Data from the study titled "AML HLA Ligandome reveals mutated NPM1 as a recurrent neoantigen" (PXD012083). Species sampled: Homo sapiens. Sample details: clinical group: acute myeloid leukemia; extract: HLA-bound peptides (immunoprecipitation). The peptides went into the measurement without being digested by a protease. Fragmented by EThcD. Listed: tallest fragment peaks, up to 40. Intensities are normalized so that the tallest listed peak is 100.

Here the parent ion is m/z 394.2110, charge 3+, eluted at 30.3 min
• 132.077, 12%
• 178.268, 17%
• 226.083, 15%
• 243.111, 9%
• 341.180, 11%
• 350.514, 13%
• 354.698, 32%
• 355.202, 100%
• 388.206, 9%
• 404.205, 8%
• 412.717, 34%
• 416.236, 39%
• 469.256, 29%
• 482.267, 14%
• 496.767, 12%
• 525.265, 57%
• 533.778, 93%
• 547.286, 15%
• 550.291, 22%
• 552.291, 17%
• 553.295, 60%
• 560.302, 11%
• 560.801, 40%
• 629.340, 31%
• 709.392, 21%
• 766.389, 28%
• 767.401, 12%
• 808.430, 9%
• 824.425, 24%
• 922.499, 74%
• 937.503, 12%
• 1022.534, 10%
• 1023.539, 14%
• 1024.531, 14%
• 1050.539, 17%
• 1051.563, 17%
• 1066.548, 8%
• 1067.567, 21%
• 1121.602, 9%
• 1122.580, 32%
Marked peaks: {"629.340": "z5", "766.389": "z6 +H", "922.499": "z7 +R", "1050.539": "z8 +Q", "243.111": "b2 +NQ", "404.205": "b6++", "525.265": "b8++ +LE", "132.077": "c1 +N", "416.236": "c3 +QR", "553.295": "c4 +H", "709.392": "c5 +R", "355.202": "c5++", "824.425": "c6 +D", "412.717": "c6++", "937.503": "c7 +L", "469.256": "c7++", "1066.548": "c8 +E", "533.778": "c8++", "767.401": "z6+H", "1051.563": "z8+H", "226.083": "b2-NH3", "552.291": "c4-H", "388.206": "parent-H2O+++"}
Best hit: NQRHRDLEL, probability 99%
Mods: none
Formula: C48H81N19O16
Backbone bonds with an ion: 8 of 8
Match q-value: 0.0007
Protein match: Homocysteine-responsive endoplasmic reticulum-resident ubiquitin-like domain member 1 protein (HERPUD1, Q15011)
Residues: 18-26
Protein's organism: Homo sapiens
Measured neutral mass: 1179.611 Da